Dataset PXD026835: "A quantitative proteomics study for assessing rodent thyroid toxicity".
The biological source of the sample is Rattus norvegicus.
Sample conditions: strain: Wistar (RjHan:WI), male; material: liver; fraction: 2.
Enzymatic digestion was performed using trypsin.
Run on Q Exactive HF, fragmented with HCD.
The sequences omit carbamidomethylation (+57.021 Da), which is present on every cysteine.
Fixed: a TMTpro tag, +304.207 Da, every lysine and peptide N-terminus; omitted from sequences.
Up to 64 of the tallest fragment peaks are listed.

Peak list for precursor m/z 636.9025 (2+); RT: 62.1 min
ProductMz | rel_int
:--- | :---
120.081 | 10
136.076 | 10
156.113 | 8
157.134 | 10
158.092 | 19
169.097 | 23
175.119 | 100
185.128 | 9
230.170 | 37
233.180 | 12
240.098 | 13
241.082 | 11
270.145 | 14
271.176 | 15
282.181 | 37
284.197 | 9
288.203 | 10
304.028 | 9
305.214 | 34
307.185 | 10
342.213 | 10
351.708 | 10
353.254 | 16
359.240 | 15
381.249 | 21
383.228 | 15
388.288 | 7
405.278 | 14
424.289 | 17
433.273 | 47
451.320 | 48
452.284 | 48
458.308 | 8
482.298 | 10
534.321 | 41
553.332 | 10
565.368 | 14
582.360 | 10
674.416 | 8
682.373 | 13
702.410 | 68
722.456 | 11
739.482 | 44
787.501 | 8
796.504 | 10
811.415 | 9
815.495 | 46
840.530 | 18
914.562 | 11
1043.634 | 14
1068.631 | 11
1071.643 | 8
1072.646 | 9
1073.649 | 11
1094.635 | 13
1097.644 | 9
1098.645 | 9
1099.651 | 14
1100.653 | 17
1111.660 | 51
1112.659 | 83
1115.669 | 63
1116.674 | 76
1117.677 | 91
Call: QTPALVALR
ID confidence: 0.99
Modifications: only the fixed ones
Calculated monoisotopic mass: 1271.7886 Da
Measured neutral mass: 1271.790 Da
Residues whose order the peaks leave open: P3-A4
Ion assignments: 158.092 is y1-NH3, 175.119 is y1, 270.145 is TPA internal, 271.176 is y2-NH3, 282.181 is PAL internal, 284.197 is ALV internal, 288.203 is y2, 305.214 is whole tag, 342.213 is y3-NH3, 359.240 is y3, 381.249 is PALV internal, 383.228 is TPAL internal, 405.278 is a1, 433.273 is b1, 452.284 is PALVA internal, 458.308 is y4, 534.321 is b2, 565.368 is PALVAL internal, 674.416 is a4, 702.410 is b4, 722.456 is y7-NH3, 739.482 is y7, 787.501 is a5, 815.495 is b5, 840.530 is y8, 914.562 is b6